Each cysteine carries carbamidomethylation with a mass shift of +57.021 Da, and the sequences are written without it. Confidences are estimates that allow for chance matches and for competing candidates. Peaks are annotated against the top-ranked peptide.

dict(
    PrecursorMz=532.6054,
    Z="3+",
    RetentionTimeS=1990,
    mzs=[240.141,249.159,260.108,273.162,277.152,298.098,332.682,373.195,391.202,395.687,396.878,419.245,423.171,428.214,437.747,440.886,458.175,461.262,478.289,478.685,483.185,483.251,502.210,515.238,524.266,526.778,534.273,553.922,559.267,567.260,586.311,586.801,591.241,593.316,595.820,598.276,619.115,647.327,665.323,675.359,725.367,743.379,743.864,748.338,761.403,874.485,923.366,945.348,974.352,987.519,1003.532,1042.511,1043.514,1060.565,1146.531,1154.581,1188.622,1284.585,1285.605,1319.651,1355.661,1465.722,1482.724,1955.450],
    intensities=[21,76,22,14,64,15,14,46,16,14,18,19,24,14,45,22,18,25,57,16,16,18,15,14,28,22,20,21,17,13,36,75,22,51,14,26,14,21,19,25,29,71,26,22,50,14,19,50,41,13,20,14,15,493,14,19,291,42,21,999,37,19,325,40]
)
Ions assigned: 249.159 [a2]; 260.108 [MQ internal]; 277.152 [b2]; 332.682 [y5^2+]; 396.878 [y10^3+]; 423.171 [YMQ internal]; 428.214 [QGEL internal]; 437.747 [y7^2+]; 461.262 [y3-NH3]; 478.289 [y3]; 593.316 [y4]; 647.327 [y5-NH3]; 761.403 [y6]; 874.485 [y7]; 1003.532 [y8]; 1043.514 [y9-NH3]; 1060.565 [y9]; 1188.622 [y10]; 1319.651 [y11]; 1482.724 [y12]
Rank 1: IYMQGELPADFRR (confidence 0.99)
Modifications: none | Molecular formula: C71H110N20O20S | Calculated monoisotopic mass: 1594.7926 Da | Mass error: +1.1 ppm | Bond coverage: 10 of 12 | Stretches of unproven order: F11-R13

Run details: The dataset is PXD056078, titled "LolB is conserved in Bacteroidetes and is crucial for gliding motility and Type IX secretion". The sample originates from Flavobacterium johnsoniae. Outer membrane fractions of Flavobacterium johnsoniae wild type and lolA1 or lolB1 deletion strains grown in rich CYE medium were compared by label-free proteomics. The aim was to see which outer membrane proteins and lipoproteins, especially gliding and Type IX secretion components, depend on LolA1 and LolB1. The digesting enzyme was trypsin. Acquired on timsTOF Pro.